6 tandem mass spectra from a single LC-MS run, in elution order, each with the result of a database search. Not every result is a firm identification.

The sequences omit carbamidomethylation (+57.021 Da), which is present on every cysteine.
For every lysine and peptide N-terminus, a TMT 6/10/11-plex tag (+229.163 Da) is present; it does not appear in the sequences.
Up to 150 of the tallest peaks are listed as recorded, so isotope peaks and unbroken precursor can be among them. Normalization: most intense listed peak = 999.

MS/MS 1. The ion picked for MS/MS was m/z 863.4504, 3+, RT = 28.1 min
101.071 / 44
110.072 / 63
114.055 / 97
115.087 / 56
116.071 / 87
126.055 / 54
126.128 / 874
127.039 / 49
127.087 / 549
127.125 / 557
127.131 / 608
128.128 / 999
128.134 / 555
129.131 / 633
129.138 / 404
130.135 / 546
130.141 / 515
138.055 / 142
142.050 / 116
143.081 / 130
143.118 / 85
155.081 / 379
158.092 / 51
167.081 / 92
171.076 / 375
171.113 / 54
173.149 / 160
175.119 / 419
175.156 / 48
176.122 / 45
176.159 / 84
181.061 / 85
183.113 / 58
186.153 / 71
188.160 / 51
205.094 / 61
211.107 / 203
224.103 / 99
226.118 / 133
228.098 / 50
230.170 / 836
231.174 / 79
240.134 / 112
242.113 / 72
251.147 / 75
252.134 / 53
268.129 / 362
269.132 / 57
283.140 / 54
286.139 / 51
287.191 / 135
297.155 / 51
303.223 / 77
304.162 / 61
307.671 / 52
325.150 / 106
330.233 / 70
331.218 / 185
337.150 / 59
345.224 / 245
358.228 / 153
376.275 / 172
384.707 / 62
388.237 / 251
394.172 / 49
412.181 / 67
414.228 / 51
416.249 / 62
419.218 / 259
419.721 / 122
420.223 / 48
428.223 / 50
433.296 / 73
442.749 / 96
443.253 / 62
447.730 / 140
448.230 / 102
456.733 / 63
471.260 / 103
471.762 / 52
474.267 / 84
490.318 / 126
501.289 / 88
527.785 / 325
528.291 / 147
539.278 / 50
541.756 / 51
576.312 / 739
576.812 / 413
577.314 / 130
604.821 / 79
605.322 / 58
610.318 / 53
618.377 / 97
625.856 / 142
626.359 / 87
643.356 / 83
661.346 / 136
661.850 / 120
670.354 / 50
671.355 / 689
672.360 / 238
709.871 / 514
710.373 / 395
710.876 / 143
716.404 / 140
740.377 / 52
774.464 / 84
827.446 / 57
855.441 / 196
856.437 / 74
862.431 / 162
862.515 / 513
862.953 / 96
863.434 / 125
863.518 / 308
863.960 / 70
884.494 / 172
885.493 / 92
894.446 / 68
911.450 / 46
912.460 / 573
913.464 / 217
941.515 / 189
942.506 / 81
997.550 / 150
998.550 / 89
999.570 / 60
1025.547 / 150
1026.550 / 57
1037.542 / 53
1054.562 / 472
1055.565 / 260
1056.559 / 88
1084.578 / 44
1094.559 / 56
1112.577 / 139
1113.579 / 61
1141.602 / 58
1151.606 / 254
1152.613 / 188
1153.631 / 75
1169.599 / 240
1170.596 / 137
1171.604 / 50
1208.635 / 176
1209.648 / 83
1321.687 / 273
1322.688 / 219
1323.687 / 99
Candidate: GAP(ox)GPDGNNGAQGPPGPQGVQGGK
Confidence in the match: very low
Close rivals: none
Fragment ions: 376.28 is y_1, 433.30 is y_2, 490.32 is y_3, 618.38 is y_4, 774.46 is y_6, 999.57 is y_8, 625.86 is y_11++, 287.19 is b_1, 358.23 is b_2, 740.38 is b_6, 330.23 is a_2, 101.07 is immonium Q, 230.17 is whole tag, 126.13 is reporter ion, 127.13 is reporter ion, 127.13 is reporter ion, 128.13 is reporter ion, 128.13 is reporter ion, 129.13 is reporter ion, 129.14 is reporter ion, 130.14 is reporter ion, 130.14 is reporter ion, 231.17 is whole tag iso1, 626.36 is y_11++ iso1

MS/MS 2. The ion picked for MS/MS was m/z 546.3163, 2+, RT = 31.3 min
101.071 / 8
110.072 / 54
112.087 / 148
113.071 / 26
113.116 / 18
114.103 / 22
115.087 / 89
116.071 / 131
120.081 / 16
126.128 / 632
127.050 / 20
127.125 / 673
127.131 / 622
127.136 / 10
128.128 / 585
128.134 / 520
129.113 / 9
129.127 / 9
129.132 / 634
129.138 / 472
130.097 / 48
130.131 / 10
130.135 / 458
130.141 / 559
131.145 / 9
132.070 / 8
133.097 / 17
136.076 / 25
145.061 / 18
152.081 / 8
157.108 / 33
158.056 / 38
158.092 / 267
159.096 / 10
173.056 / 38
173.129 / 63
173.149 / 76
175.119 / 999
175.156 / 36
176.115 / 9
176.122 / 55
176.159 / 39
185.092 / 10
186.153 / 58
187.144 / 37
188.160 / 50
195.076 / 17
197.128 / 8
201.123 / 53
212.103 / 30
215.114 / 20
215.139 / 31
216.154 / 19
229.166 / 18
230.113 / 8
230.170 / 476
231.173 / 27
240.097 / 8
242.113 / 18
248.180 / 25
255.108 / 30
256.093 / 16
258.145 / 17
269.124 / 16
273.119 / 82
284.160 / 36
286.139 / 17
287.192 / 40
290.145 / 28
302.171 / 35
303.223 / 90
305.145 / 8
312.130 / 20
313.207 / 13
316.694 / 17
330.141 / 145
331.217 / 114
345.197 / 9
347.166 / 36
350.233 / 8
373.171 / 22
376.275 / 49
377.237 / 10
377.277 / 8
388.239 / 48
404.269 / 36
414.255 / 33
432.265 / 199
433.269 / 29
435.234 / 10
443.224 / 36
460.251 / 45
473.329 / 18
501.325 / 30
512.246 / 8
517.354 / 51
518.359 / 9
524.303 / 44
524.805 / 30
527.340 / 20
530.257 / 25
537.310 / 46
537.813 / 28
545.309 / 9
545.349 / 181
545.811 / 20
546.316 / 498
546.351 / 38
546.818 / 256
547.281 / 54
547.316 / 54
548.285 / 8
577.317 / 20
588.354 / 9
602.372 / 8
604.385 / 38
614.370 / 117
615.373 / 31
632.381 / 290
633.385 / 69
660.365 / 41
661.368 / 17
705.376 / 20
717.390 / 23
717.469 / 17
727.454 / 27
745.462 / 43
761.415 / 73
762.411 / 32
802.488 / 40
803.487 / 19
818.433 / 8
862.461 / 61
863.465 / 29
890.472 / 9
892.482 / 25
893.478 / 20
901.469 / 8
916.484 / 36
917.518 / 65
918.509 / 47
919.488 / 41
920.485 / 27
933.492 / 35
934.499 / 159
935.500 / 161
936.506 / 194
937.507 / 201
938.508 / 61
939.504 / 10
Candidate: TTLSLGDR
Confidence in the match: very high
Close rivals: none
Theoretical neutral mass: 1090.6185 Da; Intensity explained: 78%; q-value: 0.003; Termini: one end was not made by the enzyme; Order not shown by the fragments: L3-S4
Fragment ions: 175.12 is y_1, 290.15 is y_2, 347.17 is y_3, 460.25 is y_4, 660.37 is y_6, 761.42 is y_7, 331.22 is b_1, 432.27 is b_2, 632.38 is b_4, 745.46 is b_5, 802.49 is b_6, 917.52 is b_7, 157.11 is y_1-H2O, 158.09 is y_1-NH3, 273.12 is y_2-NH3, 330.14 is y_3-NH3, 443.22 is y_4-NH3, 530.26 is y_5-NH3, 414.26 is b_2-H2O, 527.34 is b_3-H2O, 614.37 is b_4-H2O, 727.45 is b_5-H2O, 303.22 is a_1, 404.27 is a_2, 517.35 is a_3, 604.39 is a_4, 717.47 is a_5, 537.31 is parent-H2O++, 546.32 is parent++, 145.06 is internal GD-CO, 173.06 is internal GD, 173.13 is internal LS-CO, 187.14 is internal TL-CO, 197.13 is internal TL-H2O, 201.12 is internal LS, 215.14 is internal TL, 258.15 is internal SLG, 284.16 is internal TLS-H2O, 286.14 is internal LGD, 302.17 is internal TLS, 373.17 is internal SLGD, 112.09 is immonium R-NH3, 129.11 is immonium R, 230.17 is whole tag, 126.13 is reporter ion, 127.13 is reporter ion, 127.13 is reporter ion, 127.14 is reporter ion, 128.13 is reporter ion, 128.13 is reporter ion, 129.13 is reporter ion, 129.13 is reporter ion, 129.14 is reporter ion, 130.13 is reporter ion, 130.14 is reporter ion, 130.14 is reporter ion, 131.15 is reporter ion, 159.10 is y_1-NH3 iso1, 176.12 is y_1 iso1, 231.17 is whole tag iso1, 433.27 is b_2 iso1, 518.36 is a_3 iso1, 537.81 is parent-H2O++ iso1, 546.82 is parent++ iso1, 547.32 is parent++ iso2, 615.37 is b_4-H2O iso1, 633.39 is b_4 iso1, 661.37 is y_6 iso1, 803.49 is b_6 iso1

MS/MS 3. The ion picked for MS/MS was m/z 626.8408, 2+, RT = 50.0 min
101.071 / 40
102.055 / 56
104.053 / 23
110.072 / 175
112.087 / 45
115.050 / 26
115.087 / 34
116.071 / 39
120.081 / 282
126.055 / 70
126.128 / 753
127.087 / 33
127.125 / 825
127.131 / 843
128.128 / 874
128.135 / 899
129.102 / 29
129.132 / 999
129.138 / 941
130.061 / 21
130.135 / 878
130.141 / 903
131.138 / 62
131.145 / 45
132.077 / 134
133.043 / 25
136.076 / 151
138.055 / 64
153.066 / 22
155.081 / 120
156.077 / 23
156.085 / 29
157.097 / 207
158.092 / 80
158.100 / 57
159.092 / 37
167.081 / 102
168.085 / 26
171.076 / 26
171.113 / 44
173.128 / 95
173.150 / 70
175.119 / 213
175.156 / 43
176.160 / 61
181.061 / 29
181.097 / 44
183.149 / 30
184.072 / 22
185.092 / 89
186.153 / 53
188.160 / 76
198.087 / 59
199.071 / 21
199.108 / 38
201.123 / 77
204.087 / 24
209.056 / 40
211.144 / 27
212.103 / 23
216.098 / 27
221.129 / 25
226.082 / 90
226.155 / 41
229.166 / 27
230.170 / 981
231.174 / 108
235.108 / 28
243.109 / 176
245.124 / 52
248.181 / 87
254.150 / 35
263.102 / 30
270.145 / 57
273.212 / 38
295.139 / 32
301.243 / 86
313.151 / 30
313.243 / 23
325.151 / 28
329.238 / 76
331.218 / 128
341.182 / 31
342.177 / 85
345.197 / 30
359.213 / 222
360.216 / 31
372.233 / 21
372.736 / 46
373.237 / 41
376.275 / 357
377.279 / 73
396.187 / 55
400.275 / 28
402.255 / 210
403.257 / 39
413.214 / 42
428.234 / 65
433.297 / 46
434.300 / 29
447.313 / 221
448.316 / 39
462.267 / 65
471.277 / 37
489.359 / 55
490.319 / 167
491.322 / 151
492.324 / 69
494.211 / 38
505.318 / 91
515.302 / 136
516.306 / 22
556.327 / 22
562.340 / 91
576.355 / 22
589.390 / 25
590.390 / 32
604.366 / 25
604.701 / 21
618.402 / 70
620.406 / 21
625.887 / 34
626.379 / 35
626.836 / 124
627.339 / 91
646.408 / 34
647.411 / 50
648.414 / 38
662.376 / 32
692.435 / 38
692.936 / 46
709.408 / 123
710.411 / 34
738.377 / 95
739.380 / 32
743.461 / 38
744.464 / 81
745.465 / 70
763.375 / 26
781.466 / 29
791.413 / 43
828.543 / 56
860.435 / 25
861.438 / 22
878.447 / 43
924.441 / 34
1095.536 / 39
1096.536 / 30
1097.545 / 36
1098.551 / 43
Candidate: VADFESLSR
Confidence in the match: moderate
Close rivals: none
Fragment ions: 175.12 is y_1, 462.27 is y_4, 738.38 is y_6, 924.44 is y_8, 329.24 is b_1, 400.28 is b_2, 515.30 is b_3, 662.38 is b_4, 791.41 is b_5, 878.45 is b_6, 158.09 is y_1-NH3, 245.12 is y_2-NH3, 860.44 is b_6-H2O, 301.24 is a_1, 626.84 is parent++, 102.06 is immonium E, 112.09 is immonium R-NH3, 120.08 is immonium F, 230.17 is whole tag, 126.13 is reporter ion, 127.13 is reporter ion, 127.13 is reporter ion, 128.13 is reporter ion, 128.14 is reporter ion, 129.13 is reporter ion, 129.14 is reporter ion, 130.14 is reporter ion, 130.14 is reporter ion, 131.14 is reporter ion, 131.15 is reporter ion, 231.17 is whole tag iso1, 516.31 is b_3 iso1, 627.34 is parent++ iso1, 739.38 is y_6 iso1, 861.44 is b_6-H2O iso1

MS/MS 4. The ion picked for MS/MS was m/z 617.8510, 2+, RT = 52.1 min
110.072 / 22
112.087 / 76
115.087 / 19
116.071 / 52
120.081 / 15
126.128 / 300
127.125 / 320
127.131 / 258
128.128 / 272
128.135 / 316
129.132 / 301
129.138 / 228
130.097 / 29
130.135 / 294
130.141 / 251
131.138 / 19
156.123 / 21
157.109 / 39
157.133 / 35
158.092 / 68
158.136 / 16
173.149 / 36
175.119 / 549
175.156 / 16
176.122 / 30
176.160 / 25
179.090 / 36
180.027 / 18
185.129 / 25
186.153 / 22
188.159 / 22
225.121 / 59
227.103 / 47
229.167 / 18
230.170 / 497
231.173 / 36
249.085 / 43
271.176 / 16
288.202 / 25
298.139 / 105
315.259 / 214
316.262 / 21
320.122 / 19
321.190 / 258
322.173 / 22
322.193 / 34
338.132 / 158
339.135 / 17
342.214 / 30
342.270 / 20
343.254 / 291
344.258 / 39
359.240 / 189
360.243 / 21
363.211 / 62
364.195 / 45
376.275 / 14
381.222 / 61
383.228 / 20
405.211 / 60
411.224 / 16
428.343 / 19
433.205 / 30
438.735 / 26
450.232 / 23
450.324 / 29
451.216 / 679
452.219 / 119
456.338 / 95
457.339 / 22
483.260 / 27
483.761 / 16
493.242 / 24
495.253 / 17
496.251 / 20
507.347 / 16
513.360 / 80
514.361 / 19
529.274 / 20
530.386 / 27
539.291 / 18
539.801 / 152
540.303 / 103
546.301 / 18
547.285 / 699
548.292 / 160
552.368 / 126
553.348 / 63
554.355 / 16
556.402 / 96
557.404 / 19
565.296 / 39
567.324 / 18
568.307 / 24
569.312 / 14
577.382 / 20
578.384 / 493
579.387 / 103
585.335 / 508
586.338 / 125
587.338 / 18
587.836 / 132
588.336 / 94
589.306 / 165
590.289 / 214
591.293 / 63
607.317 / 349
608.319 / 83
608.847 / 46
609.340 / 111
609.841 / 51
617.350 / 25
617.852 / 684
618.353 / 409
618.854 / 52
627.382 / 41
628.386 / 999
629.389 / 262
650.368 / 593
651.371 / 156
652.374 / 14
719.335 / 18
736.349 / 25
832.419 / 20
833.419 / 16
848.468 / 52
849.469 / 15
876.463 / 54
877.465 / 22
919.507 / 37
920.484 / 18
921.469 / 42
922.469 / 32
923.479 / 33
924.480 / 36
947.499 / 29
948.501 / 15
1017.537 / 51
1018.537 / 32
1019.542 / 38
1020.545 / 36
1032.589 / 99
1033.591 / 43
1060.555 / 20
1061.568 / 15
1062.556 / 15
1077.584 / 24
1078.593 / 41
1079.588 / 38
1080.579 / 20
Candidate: ILGDPEALR plus a sodium ion in place of a proton (+21.982 Da), site not determined
Confidence in the match: high
Close rivals: none
Fragment ions: 175.12 is y_1, 288.20 is y_2, 359.24 is y_3, 585.34 is y_5, 343.25 is b_1, 456.34 is b_2, 513.36 is b_3, 650.37 is b_4, 876.46 is b_6, 947.50 is b_7, 157.11 is y_1-H2O, 158.09 is y_1-NH3, 271.18 is y_2-NH3, 342.21 is y_3-NH3, 567.32 is y_5-H2O, 568.31 is y_5-NH3, 315.26 is a_1, 428.34 is a_2, 848.47 is a_6, 919.51 is a_7, 608.85 is parent-H2O++, 609.34 is parent-NH3++, 617.85 is parent++, 298.14 is internal PEA, 411.22 is internal PEAL, 112.09 is immonium R-NH3, 230.17 is whole tag, 126.13 is reporter ion, 127.13 is reporter ion, 127.13 is reporter ion, 128.13 is reporter ion, 128.14 is reporter ion, 129.13 is reporter ion, 129.14 is reporter ion, 130.14 is reporter ion, 130.14 is reporter ion, 131.14 is reporter ion, 176.12 is y_1 iso1, 231.17 is whole tag iso1, 316.26 is a_1 iso1, 344.26 is b_1 iso1, 360.24 is y_3 iso1, 457.34 is b_2 iso1, 514.36 is b_3 iso1, 569.31 is y_5-NH3 iso1, 586.34 is y_5 iso1, 587.34 is y_5 iso2, 609.84 is parent-NH3++ iso1, 618.35 is parent++ iso1, 618.85 is parent++ iso2, 651.37 is b_4 iso1, 652.37 is b_4 iso2, 849.47 is a_6 iso1, 877.47 is b_6 iso1, 948.50 is b_7 iso1

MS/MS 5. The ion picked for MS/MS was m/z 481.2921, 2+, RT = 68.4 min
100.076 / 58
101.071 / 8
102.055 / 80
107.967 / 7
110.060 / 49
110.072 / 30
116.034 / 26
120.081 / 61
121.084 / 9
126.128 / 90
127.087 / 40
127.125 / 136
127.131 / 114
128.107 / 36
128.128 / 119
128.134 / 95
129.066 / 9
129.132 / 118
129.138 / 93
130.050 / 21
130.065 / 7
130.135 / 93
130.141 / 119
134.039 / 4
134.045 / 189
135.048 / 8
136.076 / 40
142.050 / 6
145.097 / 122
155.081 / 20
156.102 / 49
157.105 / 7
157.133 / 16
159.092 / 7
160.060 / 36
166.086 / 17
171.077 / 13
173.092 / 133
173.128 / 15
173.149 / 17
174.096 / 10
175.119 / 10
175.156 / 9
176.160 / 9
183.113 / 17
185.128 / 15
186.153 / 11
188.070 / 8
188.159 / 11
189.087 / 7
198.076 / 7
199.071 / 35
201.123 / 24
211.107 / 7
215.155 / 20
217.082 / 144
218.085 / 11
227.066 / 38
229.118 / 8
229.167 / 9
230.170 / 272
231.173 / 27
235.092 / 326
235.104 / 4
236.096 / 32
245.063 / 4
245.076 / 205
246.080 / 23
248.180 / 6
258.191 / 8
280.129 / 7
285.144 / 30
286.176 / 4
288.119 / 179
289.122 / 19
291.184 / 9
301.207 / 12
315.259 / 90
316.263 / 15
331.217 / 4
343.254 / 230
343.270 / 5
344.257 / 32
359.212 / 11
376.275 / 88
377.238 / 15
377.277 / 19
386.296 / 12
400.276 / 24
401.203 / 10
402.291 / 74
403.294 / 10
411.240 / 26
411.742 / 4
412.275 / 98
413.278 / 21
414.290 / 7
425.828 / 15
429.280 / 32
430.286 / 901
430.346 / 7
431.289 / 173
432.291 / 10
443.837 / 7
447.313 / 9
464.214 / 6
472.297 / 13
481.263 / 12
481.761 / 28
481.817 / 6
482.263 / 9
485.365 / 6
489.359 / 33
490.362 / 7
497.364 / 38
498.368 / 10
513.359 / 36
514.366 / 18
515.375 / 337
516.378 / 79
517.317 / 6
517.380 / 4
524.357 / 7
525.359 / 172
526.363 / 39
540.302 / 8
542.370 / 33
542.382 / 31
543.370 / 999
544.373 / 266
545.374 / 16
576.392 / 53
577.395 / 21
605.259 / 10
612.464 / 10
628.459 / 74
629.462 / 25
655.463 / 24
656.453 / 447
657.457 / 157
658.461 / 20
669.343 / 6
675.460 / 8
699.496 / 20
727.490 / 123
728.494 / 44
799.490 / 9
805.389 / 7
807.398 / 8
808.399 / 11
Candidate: LSIIATD
Confidence in the match: very high
Close rivals: none
Theoretical neutral mass: 960.5695 Da; Intensity explained: 79%; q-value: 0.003; Termini: one end was not made by the enzyme; Order not shown by the fragments: none
Fragment ions: 134.05 is y_1, 235.09 is y_2, 343.25 is b_1, 430.29 is b_2, 543.37 is b_3, 656.45 is b_4, 727.49 is b_5, 116.03 is y_1-H2O, 217.08 is y_2-H2O, 288.12 is y_3-H2O, 401.20 is y_4-H2O, 412.28 is b_2-H2O, 525.36 is b_3-H2O, 315.26 is a_1, 402.29 is a_2, 515.38 is a_3, 628.46 is a_4, 699.50 is a_5, 145.10 is internal AT-CO, 155.08 is internal AT-H2O, 157.13 is internal IA-CO, 173.09 is internal AT, 173.13 is internal SI-CO, 183.11 is internal SI-H2O, 185.13 is internal IA, 201.12 is internal SI, 286.18 is internal IAT, 230.17 is whole tag, 126.13 is reporter ion, 127.13 is reporter ion, 127.13 is reporter ion, 128.13 is reporter ion, 128.13 is reporter ion, 129.13 is reporter ion, 129.14 is reporter ion, 130.14 is reporter ion, 130.14 is reporter ion, 135.05 is y_1 iso1, 174.10 is internal AT iso1, 218.09 is y_2-H2O iso1, 231.17 is whole tag iso1, 236.10 is y_2 iso1, 289.12 is y_3-H2O iso1, 316.26 is a_1 iso1, 344.26 is b_1 iso1, 403.29 is a_2 iso1, 413.28 is b_2-H2O iso1, 431.29 is b_2 iso1, 432.29 is b_2 iso2, 516.38 is a_3 iso1, 517.38 is a_3 iso2, 526.36 is b_3-H2O iso1, 544.37 is b_3 iso1, 545.37 is b_3 iso2, 629.46 is a_4 iso1, 657.46 is b_4 iso1, 658.46 is b_4 iso2, 728.49 is b_5 iso1

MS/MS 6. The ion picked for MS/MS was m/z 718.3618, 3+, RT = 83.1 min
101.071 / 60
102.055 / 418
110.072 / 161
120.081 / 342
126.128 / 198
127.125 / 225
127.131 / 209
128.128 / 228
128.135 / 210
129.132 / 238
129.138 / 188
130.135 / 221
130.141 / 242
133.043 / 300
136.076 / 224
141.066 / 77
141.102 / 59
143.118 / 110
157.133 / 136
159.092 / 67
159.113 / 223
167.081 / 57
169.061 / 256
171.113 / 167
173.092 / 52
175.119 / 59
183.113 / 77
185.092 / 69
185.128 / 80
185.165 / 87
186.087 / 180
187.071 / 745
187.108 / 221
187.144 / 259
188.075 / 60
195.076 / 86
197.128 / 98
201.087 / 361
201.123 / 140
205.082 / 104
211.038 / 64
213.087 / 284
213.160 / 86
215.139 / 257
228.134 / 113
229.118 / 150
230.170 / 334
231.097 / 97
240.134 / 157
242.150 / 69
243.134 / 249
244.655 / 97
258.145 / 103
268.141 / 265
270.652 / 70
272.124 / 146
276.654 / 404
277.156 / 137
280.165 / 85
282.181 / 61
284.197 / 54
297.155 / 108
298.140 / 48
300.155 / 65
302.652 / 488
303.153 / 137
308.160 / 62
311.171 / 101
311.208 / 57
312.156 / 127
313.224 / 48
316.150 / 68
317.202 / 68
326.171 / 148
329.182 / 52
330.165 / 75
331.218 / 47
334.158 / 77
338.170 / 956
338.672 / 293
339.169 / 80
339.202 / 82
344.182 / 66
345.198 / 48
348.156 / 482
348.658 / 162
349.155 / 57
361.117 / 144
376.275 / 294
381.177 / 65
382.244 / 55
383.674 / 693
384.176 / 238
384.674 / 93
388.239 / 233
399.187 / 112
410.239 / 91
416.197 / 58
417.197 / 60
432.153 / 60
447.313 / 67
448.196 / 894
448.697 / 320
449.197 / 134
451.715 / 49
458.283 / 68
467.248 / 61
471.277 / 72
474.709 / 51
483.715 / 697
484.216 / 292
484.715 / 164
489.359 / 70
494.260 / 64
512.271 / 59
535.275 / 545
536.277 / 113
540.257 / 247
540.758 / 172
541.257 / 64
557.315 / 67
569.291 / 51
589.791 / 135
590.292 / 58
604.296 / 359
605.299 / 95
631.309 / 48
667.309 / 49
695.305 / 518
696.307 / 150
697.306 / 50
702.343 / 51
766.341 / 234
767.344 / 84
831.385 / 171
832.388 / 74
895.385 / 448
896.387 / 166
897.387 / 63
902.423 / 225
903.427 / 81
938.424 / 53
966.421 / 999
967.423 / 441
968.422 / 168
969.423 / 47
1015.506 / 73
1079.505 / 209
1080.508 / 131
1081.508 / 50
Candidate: SAM(ox)CAEAIVAGLSVETLEG
Confidence in the match: very high
Close rivals: none
Theoretical neutral mass: 2152.0595 Da; Intensity explained: 42%; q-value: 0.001; Termini: one end was not made by the enzyme; Order not shown by the fragments: V9-L17, E18-G19
Fragment ions: 205.08 is y_2, 317.20 is b_1, 388.24 is b_2, 535.28 is b_3, 695.31 is b_4, 766.34 is b_5, 895.39 is b_6, 966.42 is b_7, 1079.51 is b_8, 187.07 is y_2-H2O, 300.16 is y_3-H2O, 471.28 is b_3-CH4SO, 631.31 is b_4-CH4SO, 702.34 is b_5-CH4SO, 831.39 is b_6-CH4SO, 902.42 is b_7-CH4SO, 1015.51 is b_8-CH4SO, 667.31 is a_4, 938.42 is a_7, 228.13 is internal VAG, 240.13 is internal GLS-H2O, 242.15 is internal AGL, 258.15 is internal GLS, 272.12 is internal AEA, 284.20 is internal AIV, 298.14 is internal SVE-H2O, 312.16 is internal VET-H2O, 316.15 is internal SVE, 326.17 is internal ETL-H2O, 329.18 is internal AGLS, 330.17 is internal VET, 344.18 is internal ETL, 361.12 is internal CAE, 417.20 is internal SVET, 432.15 is internal CAEA, 102.06 is immonium E, 133.04 is immonium C(cam), 230.17 is whole tag, 126.13 is reporter ion, 127.13 is reporter ion, 127.13 is reporter ion, 128.13 is reporter ion, 128.14 is reporter ion, 129.13 is reporter ion, 129.14 is reporter ion, 130.14 is reporter ion, 130.14 is reporter ion, 188.08 is y_2-H2O iso1, 536.28 is b_3 iso1, 696.31 is b_4 iso1, 697.31 is b_4 iso2, 767.34 is b_5 iso1, 832.39 is b_6-CH4SO iso1, 896.39 is b_6 iso1, 897.39 is b_6 iso2, 903.43 is b_7-CH4SO iso1, 967.42 is b_7 iso1, 968.42 is b_7 iso2, 969.42 is b_7 iso3, 1080.51 is b_8 iso1, 1081.51 is b_8 iso2

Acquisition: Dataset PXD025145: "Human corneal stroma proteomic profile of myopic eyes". Organism(s): Homo sapiens. Lenticule stroma pooled, SDT lysis, FASP trypsin digestion, TMT labelling (6 channels), high-pH reversed-phase fractionation; nano-LC C18, Q Exactive positive mode, data-dependent top-10 HCD. Sample conditions: run type: fraction series; material: corneal stroma tissue (surgical lenticule); clinical group: myopia; tmt channels: low myopia (3 pools) and high myopia (3 pools); fraction: fraction 5. The digestion used trypsin. Fragmentation: HCD; instrument: Q Exactive.